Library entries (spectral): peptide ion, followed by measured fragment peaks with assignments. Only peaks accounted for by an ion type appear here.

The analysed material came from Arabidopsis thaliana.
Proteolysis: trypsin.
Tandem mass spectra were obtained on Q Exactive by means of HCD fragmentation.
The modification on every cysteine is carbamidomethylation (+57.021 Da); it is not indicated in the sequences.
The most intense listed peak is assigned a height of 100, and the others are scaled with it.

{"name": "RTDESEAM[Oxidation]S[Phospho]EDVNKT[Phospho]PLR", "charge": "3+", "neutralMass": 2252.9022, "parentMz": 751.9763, "data": [[175.119,7,"y1"],[243.145,2,"int NK"],[347.686,1,"y5^2"],[367.244,1,"y3-H2O"],[373.182,2,"b3"],[385.256,18,"y3"],[404.707,3,"y6^2"],[454.240,3,"y7^2"],[468.293,12,"y4-H3PO4"],[468.689,1,"b8^2"],[502.227,3,"b4"],[511.755,3,"y8^2"],[566.270,1,"y4"],[576.277,2,"y9^2"],[589.257,2,"b5"],[596.388,1,"y5-H3PO4"],[625.235,4,"b11-H3PO4^2"],[684.302,2,"y11-H3PO4^2"],[710.431,2,"y6-H3PO4"],[718.300,9,"b6"],[719.316,100,"precursor-H3PO4^3"],[730.642,8,"precursor-CH4SO^3"],[745.975,5,"precursor-H2O^3"],[789.334,7,"b7"],[808.409,2,"y6"],[886.343,6,"b15-H3PO4^2"],[924.525,2,"y8-H3PO4"],[936.376,2,"b8"],[1005.392,2,"b9-H3PO4"],[1022.509,2,"y8"],[1134.436,2,"b10-H3PO4"],[1249.469,2,"b11-H3PO4"],[1348.531,2,"b12-H3PO4"],[1446.513,2,"b12"],[1462.585,1,"b13-H3PO4"]]}
ID confidence: 99%

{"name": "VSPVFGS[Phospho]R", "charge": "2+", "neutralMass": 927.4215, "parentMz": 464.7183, "data": [[120.081,2,"F immonium"],[157.097,1,"int SP-CO"],[159.113,14,"a2"],[169.134,21,"int PV-CO"],[175.119,2,"y1"],[185.092,2,"int SP"],[187.108,17,"b2"],[197.128,16,"int PV"],[266.150,2,"b3-H2O"],[284.161,2,"b3"],[301.162,5,"y3-H3PO4"],[322.679,100,"y6-H3PO4^2"],[366.196,8,"y7-H3PO4^2"],[371.668,43,"y6^2"],[383.229,1,"b4"],[399.139,1,"y3"],[415.184,5,"y7^2"],[448.230,38,"y4-H3PO4"],[546.208,10,"y4"],[547.299,12,"y5-H3PO4"],[644.351,25,"y6-H3PO4"],[645.276,4,"y5"],[731.384,4,"y7-H3PO4"],[742.327,17,"y6"],[829.360,2,"y7"]]}
ID confidence: 99%

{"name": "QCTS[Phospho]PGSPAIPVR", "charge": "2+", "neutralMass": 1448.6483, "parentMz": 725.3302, "data": [[175.119,14,"y1"],[272.069,10,"b2-NH3"],[289.097,15,"b2"],[371.240,100,"y3"],[390.144,6,"b3"],[459.166,6,"b4-H3PO4"],[484.325,9,"y4"],[523.292,11,"int PGSPAI"],[652.414,81,"y6"],[716.327,54,"precursor-H2O^2"],[739.446,9,"y7"],[780.237,5,"b7-H2O"],[796.464,9,"y8"],[893.521,56,"y9"],[962.544,6,"y10-H3PO4"],[1060.517,5,"y10"],[1061.413,6,"b10-H2O"],[1063.590,10,"y11-H3PO4"],[1161.572,8,"y11"]]}
ID confidence: 99%

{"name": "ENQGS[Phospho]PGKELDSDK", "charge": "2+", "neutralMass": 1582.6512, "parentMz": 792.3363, "data": [[226.082,3,"b2-H2O"],[243.109,3,"int NQ"],[262.140,3,"y2"],[283.176,2,"int PGK"],[349.172,13,"y3"],[354.141,4,"b3-H2O"],[372.152,2,"b3"],[464.199,6,"y4"],[494.753,3,"y9^2"],[498.194,6,"b5-H3PO4"],[557.771,4,"y11-H3PO4^2"],[577.285,5,"y5"],[621.803,3,"y12-H3PO4^2"],[640.329,2,"int PGKELD"],[661.793,3,"y12-H2O^2"],[662.280,4,"y12-NH3^2"],[670.795,2,"y12^2"],[678.827,1,"y13-H3PO4^2"],[706.327,6,"y6"],[727.812,2,"y13^2"],[743.338,59,"precursor-H3PO4^2"],[783.327,100,"precursor-H2O^2"],[891.437,2,"y8"],[970.484,3,"y9-H2O"],[988.497,20,"y9"],[989.371,2,"b9-H2O"],[1102.472,1,"b10-H2O"],[1114.540,6,"y11-H3PO4"],[1137.515,2,"b11-H3PO4"],[1212.520,2,"y11"],[1217.484,2,"b11-H2O"],[1235.504,1,"b11"],[1339.581,2,"b13-H3PO4"],[1419.540,2,"b13-H2O"]]}
ID confidence: 99%

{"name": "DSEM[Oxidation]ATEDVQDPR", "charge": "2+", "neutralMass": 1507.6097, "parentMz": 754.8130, "data": [[175.119,5,"y1"],[219.080,7,"int M[Oxidation]A"],[272.172,100,"y2"],[277.085,5,"int EM[Oxidation]"],[314.098,9,"b3-H2O"],[332.109,5,"b3"],[387.200,14,"y3"],[461.133,8,"b4-H2O"],[479.145,12,"b4"],[486.183,4,"b5-CH4SO"],[515.257,13,"y4"],[550.183,7,"b5"],[587.233,5,"b6-CH4SO"],[589.261,5,"y10^2"],[614.327,9,"y5"],[651.236,6,"b6"],[722.814,7,"precursor-CH4SO^2"],[729.352,23,"y6"],[745.809,10,"precursor-H2O^2"],[858.397,20,"y7"],[959.443,40,"y8"],[1030.479,27,"y9"],[1177.511,5,"y10"]]}
ID confidence: 99%